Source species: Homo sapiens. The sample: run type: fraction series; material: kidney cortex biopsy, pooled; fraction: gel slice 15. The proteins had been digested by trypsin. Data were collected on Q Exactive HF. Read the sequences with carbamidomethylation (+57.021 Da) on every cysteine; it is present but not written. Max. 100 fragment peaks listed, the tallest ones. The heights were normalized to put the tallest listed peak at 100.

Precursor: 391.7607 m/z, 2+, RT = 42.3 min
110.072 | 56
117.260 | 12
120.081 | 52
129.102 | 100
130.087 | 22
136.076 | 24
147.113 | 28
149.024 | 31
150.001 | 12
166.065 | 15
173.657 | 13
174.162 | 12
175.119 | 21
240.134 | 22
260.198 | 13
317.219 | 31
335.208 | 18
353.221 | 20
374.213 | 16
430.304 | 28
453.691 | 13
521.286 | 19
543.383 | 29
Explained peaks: 147.113 = y1 +K | 260.198 = y2 +L | 317.219 = y3 +G | 430.304 = y4 +L | 543.383 = y5 +L | 240.134 = b2 +(pyro)-QK | 353.221 = b3 +L | 129.102 = y1-H2O | 130.087 = y1-NH3 | 335.208 = b3-H2O
Peptide: (pyro)-QKLLGLK [almost certain, 99%]
PTMs: cyclisation to pyroglutamate on the N-terminus
Formula: C37H67N9O9
Calculated mass: 781.5062 Da
Bonds covered: 5 of 6
Protein: Ubiquitin-like domain-containing CTD phosphatase 1 (UBLCP1, Q8WVY7)
Species: Homo sapiens
Measured neutral mass: 781.507 Da
Order not fixed by the main ion series: Q1-K2